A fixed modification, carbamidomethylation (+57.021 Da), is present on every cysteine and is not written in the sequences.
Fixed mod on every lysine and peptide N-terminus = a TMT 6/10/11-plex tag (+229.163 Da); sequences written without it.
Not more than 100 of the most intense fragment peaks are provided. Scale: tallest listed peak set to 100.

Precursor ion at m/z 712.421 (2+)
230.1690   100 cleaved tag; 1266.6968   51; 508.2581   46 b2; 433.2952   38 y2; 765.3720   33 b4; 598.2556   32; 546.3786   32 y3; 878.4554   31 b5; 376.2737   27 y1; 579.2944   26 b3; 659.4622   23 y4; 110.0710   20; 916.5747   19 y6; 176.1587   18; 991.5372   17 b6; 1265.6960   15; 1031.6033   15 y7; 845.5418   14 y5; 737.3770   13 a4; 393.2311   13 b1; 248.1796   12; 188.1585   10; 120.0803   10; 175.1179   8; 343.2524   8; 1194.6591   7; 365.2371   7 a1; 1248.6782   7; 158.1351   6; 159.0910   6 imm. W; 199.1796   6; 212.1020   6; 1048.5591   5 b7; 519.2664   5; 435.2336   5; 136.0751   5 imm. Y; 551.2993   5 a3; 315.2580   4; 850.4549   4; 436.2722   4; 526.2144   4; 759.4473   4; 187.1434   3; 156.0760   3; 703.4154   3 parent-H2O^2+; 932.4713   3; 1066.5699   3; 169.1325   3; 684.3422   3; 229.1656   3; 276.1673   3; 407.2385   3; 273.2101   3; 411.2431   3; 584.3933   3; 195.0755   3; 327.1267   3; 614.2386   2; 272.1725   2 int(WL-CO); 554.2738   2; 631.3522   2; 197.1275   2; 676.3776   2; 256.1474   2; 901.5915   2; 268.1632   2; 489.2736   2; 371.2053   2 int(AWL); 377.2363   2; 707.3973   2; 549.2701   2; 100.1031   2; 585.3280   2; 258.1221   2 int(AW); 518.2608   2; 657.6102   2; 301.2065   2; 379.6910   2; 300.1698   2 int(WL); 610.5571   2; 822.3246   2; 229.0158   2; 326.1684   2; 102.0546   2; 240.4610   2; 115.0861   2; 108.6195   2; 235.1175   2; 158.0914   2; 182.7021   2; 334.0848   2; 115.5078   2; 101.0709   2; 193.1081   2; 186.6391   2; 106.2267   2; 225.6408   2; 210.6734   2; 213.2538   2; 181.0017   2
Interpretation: YDAWLLGK (very strong, 99%)
Chemical formula: C63[13C]8H108N12[15N]2O16
Monoisotopic mass: 1422.8277 Da
Matched intensity: 57%
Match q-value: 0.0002
Protein's organism: Nematostella vectensis

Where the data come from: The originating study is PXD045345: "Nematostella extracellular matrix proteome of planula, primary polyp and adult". The sample was taken from Nematostella vectensis. Sample conditions: material: decellularized mesoglea (extracellular matrix). Digestion protease: trypsin. The mass spectrometer was Q Exactive.